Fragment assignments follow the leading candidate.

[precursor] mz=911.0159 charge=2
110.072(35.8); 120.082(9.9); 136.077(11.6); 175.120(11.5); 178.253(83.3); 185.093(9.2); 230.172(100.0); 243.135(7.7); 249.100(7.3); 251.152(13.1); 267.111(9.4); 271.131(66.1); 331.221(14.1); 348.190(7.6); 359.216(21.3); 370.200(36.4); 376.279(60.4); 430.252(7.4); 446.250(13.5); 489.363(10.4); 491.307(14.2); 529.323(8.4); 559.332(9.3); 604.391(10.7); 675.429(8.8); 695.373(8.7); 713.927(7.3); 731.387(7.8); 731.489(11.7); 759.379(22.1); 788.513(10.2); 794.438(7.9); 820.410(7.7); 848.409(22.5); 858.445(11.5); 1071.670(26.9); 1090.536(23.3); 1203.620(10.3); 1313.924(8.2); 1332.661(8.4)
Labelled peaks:
* 376.279 = y1 +K(tmt)
* 489.363 = y2 +L
* 731.489 = y4 +LE
* 359.216 = b1 +(tmt)-E
* 446.250 = b2 +S
* 559.332 = b3 +I
* 848.409 = b5 +C(cam)E
* 1090.536 = b7 +LE
* 1203.620 = b8 +L
* 1332.661 = b9 +E
* 331.221 = a1
* 820.410 = a5
* 230.172 = intact tag
Peptide call: (tmt)-ESIC(cam)ELELELK(tmt)
Probability: 99%
PTMs: a TMT 6/10/11-plex tag on the N-terminus, carbamidomethylation on C4 and a TMT 6/10/11-plex tag on K11; Formula: C74[13C]8H139N15[15N]2O26S; Precursor mass error: +9.1 ppm; Share of listed intensity explained: 40%; Backbone bonds with an ion: 8 of 10; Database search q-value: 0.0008

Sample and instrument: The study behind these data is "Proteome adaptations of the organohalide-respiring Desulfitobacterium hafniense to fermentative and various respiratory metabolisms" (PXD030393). Origin (species): Desulfitobacterium hafniense DCB-2. Sample conditions: strain: DCB-2; material: cells; extract: OFF-Gel peptide fraction; fraction: 01. Digestion: trypsin. The spectra come from Orbitrap Fusion Lumos, and fragmentation was by HCD.